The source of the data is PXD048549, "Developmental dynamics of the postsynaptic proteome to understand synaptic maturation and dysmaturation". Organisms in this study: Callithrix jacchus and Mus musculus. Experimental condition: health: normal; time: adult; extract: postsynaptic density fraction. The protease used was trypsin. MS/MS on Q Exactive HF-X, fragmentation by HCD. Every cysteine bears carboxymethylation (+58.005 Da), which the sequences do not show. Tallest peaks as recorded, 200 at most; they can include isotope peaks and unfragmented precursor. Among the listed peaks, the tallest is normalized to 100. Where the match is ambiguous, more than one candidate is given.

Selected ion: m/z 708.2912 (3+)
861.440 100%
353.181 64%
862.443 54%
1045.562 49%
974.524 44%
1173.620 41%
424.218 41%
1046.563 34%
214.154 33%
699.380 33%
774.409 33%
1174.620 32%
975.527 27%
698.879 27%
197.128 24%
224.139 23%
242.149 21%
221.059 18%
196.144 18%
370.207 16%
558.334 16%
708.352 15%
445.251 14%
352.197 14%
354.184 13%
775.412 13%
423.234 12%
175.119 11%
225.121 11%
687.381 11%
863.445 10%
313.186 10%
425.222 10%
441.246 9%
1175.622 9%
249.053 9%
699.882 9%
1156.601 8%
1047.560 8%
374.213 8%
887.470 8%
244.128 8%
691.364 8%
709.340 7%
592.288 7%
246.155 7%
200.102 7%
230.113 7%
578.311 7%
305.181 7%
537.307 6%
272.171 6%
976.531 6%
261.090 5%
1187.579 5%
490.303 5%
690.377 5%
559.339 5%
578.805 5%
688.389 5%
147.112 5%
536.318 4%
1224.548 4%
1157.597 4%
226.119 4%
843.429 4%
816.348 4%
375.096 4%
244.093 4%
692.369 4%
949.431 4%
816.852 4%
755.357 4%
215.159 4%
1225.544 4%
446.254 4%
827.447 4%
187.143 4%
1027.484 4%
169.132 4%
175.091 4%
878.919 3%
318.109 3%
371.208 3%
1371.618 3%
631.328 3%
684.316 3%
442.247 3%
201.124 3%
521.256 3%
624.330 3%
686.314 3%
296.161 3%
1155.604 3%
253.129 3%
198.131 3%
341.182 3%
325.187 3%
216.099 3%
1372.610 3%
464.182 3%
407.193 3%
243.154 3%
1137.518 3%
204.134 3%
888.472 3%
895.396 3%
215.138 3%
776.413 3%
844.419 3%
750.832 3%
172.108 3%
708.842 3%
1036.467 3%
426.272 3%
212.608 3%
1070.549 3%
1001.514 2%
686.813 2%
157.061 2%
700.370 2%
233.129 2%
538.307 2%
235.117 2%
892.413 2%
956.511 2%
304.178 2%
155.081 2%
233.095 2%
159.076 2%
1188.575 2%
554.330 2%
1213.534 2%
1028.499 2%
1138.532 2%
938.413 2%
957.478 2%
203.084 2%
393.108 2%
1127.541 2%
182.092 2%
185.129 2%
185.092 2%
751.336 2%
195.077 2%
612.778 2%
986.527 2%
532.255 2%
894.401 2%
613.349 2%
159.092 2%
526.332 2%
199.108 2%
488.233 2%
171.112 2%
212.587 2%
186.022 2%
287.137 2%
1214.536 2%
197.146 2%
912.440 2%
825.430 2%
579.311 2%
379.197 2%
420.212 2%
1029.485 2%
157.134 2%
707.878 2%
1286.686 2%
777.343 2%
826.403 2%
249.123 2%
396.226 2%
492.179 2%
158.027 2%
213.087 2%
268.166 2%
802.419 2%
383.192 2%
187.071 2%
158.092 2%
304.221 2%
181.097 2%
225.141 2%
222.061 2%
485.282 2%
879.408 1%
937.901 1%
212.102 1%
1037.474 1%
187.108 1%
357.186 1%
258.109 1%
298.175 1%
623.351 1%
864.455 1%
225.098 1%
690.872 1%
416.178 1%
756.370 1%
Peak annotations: y1 at 147.112; y2 at 204.134; y3 at 305.181; y4 at 420.212; y5 at 521.256; y6 at 684.316; y7 at 755.357; y8 at 892.413; y9 at 949.431; y10 at 1036.467; y11 at 1137.518; y12 at 1224.548; y12 2+ at 612.778; y13 at 1371.618; y13 2+ at 686.314; y14 2+ at 750.832; y15 2+ at 816.348; y17 2+ at 894.401; b2 at 249.053; b4 at 393.108; b5 at 492.179; y2-NH3 at 187.108; b4-H2O at 375.096; a2 at 221.059; a5 at 464.182; a2 isotope at 222.061; y13 2+ isotope at 686.813; y14 2+ isotope at 751.336; y15 2+ isotope at 816.852; y10 isotope at 1037.474; y12 isotope at 1225.544; y13 isotope at 1372.610
Call: SCSGVMEFSTSGHAYTDTGK, high
Modifications: only the fixed ones | Monoisotopic mass: 2121.8619 Da | Explained intensity: 8% | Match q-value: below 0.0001 | Order not fixed by the main ion series: S1-C2
Likely interfering peptide: QLQALSSELAQAR, charge 2, m/z 707.88; its peaks: y1 at 175.119; b2 at 242.149; y2 at 246.155; b3 at 370.207; y3 at 374.213; b4 at 441.246; y4 at 445.251; b5 at 554.330; y5 at 558.334; y6 at 687.381; y7 at 774.409; y8 at 861.440; y9 at 974.524; y10 at 1045.562; y11 at 1173.620